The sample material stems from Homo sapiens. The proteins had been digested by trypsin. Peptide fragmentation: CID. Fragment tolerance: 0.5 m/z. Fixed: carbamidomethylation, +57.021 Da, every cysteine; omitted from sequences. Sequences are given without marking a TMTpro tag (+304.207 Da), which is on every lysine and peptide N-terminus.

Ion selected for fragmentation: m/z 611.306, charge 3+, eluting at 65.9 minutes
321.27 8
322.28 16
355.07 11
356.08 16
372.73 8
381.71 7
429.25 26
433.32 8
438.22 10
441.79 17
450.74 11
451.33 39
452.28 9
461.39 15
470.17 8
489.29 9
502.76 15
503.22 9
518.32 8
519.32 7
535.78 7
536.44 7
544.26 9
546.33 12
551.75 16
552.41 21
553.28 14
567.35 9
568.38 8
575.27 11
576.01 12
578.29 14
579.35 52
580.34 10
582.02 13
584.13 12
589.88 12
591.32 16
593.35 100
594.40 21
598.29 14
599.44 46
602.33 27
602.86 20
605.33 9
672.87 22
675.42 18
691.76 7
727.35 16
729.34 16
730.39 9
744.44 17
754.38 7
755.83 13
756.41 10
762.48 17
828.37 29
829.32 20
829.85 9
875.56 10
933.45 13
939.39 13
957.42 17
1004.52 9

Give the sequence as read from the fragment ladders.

A precursor at m/z 611.306 with charge 3+ means a neutral mass of 1830.896 Da.

y-ion ladder, read starting at the C-terminus, from H2O plus a proton (19.018):
y2 322.28: +303.26 = tentatively F + R, or M(+15.99) + R, order unknown
y3 451.33: +129.05 = E
y4 598.29: +146.96 = tentatively F, or M(+15.99)
y5 727.35: +129.06 = E
y6 828.37: +101.02 = T
y7 957.42: +129.05 = E
Subtracting the last y ion from MH+: 874.48 = residues left unassigned

b ladder from the N-terminus, baseline proton = 1.007:
b1 433.32: +432.31 = Q with the terminal +304.21
b2 546.33: +113.01 = L/I
b3 675.42: +129.09 = E
b4 762.48: +87.06 = S
b5 875.56: +113.08 = L/I
b6 1004.52: +128.96 = E

That gives QLESLETE<gap 146.96>E<gap 303.26>; these steps do not settle the rest. Mass does not tell L from I, so L stands for either.

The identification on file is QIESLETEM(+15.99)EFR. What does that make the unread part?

146.96: M(+15.99), 147.035 by calculation
303.26: FR, 303.170 by calculation
The peptide's calculated mass is 1830.899 Da.

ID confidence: firm, 99%
Assigned peaks: 579.35 [y9++], 451.33 [y3+], 828.37 [y6+], 829.32 [y6+ 13C], 675.42 [b3+], 744.44 [b4-H2O+], 957.42 [y7+], 762.48 [b4+], 727.35 [y5+], 322.28 [y2+], 502.76 [b6++], 598.29 [y4+], 755.83 [b10++], 546.33 [b2+], 875.56 [b5+], 1004.52 [b6+], 452.28 [y3+ 13C], 518.32 [a2+], 433.32 [b1+], 381.71 [b4++], 535.78 [y8++]